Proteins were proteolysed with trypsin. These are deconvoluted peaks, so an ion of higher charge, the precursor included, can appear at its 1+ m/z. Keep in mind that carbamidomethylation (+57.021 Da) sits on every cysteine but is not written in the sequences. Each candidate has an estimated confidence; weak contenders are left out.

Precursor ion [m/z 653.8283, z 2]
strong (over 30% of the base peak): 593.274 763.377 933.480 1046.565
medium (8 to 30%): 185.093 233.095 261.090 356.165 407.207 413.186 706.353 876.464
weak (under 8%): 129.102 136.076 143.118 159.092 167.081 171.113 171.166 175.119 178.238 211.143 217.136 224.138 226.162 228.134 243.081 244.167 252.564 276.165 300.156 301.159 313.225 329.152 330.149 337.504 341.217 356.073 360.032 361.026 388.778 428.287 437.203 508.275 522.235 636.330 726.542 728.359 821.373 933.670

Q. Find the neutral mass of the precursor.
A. 1305.642 Da; that is (m/z − 1.00728) times 2.

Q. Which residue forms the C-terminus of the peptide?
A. R, arginine.

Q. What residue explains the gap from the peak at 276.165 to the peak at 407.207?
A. The gap amounts to 131.042; the matching residue is methionine (M) at residue mass 131.040.

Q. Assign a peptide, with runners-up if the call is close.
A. EMLGLGIADMTR
Confidence: almost certain

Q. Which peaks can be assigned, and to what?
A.
- y7, 763.377
- y9, 933.480
- y10, 1046.565
- y5, 593.274
- a2, 233.095
- b2, 261.090
- y8, 876.464
- y6, 706.353
- b3-H2O, 356.165
- b4-H2O, 413.186
- y3, 407.207
- y1, 175.119
- y4, 522.235
- internal-LG, 171.113
- internal-LGLG, 341.217
- b2-H2O, 243.081
- internal-GLG, 228.134
- internal-LG-CO, 143.118
- y2, 276.165
- internal-IAD, 300.156

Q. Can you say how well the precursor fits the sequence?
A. The error is 0.0 ppm, given a calculated m/z of 653.8283.